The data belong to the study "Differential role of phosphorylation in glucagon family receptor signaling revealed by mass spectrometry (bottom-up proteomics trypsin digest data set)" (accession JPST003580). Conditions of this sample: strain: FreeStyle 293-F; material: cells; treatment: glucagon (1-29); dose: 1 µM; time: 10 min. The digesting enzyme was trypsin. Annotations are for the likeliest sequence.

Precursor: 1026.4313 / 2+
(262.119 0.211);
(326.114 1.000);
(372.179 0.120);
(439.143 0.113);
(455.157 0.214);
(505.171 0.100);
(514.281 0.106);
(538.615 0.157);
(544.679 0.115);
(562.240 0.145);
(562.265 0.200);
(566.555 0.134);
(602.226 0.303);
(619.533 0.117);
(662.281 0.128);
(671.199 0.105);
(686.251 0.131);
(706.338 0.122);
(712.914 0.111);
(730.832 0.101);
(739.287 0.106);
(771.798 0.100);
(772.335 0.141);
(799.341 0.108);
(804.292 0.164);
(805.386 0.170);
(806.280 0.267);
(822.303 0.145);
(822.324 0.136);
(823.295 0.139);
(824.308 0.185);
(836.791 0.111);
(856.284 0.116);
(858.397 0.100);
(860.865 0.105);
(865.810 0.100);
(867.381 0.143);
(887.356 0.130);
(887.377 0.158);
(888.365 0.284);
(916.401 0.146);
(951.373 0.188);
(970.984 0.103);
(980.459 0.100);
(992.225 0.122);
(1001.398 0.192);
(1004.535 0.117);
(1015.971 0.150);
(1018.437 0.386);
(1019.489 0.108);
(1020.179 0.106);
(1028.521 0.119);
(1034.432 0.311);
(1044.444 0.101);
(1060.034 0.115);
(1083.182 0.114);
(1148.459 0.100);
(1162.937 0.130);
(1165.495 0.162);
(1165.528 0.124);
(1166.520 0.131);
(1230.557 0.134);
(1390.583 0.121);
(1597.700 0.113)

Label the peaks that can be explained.
y2+ 326.114, y3+ 455.157, y4+ 602.226, y6+ 772.335, y7+ 887.356, y8+ 1034.432, y10+ 1230.557, y11+ 1390.583, b2+ 262.119, b6+ 662.281, b7+ 822.303, b9+ 1018.437, b10+ 1165.495, b14+ 1597.700, b7-H2O+ 804.292, b9-NH3+ 1001.398, b10-NH3+ 1148.459

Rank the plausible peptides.
FNVGEDC[+57.0215]PVFDGLFEFC[+57.0215] 0.99

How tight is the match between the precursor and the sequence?
Using the theoretical m/z of 1026.4293, one obtains an error of +1.9 ppm.

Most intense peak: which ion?
m/z 326.114 is labelled y2+, which refers to the last 2 residues (FC), charge 1+.